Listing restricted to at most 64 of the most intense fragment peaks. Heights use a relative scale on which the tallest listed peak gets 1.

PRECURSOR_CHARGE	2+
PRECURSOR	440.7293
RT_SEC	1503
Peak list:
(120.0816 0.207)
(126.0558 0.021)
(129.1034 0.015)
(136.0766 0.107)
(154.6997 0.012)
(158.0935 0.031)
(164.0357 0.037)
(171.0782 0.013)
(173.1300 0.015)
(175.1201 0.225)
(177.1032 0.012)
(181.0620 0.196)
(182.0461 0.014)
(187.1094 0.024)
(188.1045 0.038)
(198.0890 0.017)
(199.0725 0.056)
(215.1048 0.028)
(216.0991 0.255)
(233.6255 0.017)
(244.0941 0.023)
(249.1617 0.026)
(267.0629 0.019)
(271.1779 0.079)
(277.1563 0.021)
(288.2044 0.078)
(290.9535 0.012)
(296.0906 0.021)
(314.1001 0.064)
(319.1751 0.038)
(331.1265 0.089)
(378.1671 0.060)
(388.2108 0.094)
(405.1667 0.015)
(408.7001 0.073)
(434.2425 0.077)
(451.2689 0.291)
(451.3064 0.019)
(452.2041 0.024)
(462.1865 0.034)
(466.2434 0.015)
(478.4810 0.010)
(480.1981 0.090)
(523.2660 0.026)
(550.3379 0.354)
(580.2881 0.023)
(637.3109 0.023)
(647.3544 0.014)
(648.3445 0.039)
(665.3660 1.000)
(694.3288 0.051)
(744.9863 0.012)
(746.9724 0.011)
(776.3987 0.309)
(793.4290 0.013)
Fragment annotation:
y1 +R: 175.1201
y2 +L: 288.2044
y3 +Y: 451.2689
y4 +V: 550.3379
y5 +D: 665.3660
y6 +Q: 793.4290
b2 +SQ: 216.0991
b3 +D: 331.1265
y1-NH3: 158.0935
y2-NH3: 271.1779
y3-NH3: 434.2425
y5-H2O: 647.3544
y5-NH3: 648.3445
y6-NH3: 776.3987
y6-H2O²⁺: 388.2108
b2-H2O: 198.0890
b2-NH3: 199.0725
b3-NH3: 314.1001
a2: 188.1045
int(DV-CO): 187.1094
int(DV): 215.1048
int(QD): 244.0941
int(YL-CO): 249.1617
int(YL): 277.1563
int(DVY): 378.1671
imm(Y): 136.0766
Shortlist:
1. SQDVYLR (confidence 0.99)
Precursor mass error: -1.1 ppm | Share of listed intensity explained: 76% | Backbone bonds with an ion: 6 of 6 | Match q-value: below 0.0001 | Protein's organism: Trichoplusia ni | Neutral mass: 879.444 Da | Order taken from the database: none

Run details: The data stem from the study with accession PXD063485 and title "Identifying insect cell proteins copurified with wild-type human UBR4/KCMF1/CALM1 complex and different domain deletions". The analysed material came from Trichoplusia ni. Sample details: strain: High Five cells; material: purified recombinant human UBR4/KCMF1/CALM1 complex with copurified insect proteins; extract: HisTrap affinity and size-exclusion purification. Protease used: trypsin. Run on Orbitrap Exploris 480, fragmented with HCD.